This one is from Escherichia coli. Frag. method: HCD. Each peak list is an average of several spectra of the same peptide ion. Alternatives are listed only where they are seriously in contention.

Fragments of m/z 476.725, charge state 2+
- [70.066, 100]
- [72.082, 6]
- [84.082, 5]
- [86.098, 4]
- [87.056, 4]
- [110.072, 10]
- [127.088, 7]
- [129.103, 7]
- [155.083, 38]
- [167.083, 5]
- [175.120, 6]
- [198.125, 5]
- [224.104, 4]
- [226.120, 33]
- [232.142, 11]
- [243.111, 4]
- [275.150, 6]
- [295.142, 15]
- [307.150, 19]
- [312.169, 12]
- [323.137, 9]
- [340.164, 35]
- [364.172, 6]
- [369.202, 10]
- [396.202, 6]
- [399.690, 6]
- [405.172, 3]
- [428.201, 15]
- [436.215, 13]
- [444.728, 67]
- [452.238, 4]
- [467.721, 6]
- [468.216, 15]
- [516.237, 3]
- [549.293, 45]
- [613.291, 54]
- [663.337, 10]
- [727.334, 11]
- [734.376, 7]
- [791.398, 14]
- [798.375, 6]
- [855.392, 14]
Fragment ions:
  70.066 imm. P
  87.056 imm. N
  110.072 imm. H
  127.088 a2
  155.083 b2
  175.120 y1
  198.125 a3
  226.120 b3
  232.142 y2
  243.111 internal GAN
  275.150 y5-CH4SO++
  307.150 y5++
  312.169 a4
  323.137 b4-NH3
  340.164 b4
  364.172 y6++
  369.202 y3
  396.202 y8-CH4SO++
  399.690 y7++
  428.201 y8++
  444.728 precursor-CH4SO++
  452.238 y4-CH4SO
  467.721 precursor-H2O++
  468.216 precursor-NH3++
  516.237 y4
  549.293 y5-CH4SO
  613.291 y5
  663.337 y6-CH4SO
  727.334 y6
  734.376 y7-CH4SO
  791.398 y8-CH4SO
  798.375 y7
  855.392 y8
Likeliest peptide: PGANPM[+15.9949]HGR (99%)
Mods: oxidation on M6 | Monoisotopic mass: 951.4345 Da | Matched intensity: 91% | Backbone bonds with an ion: 8 of 8 | Order not fixed by the main ion series: none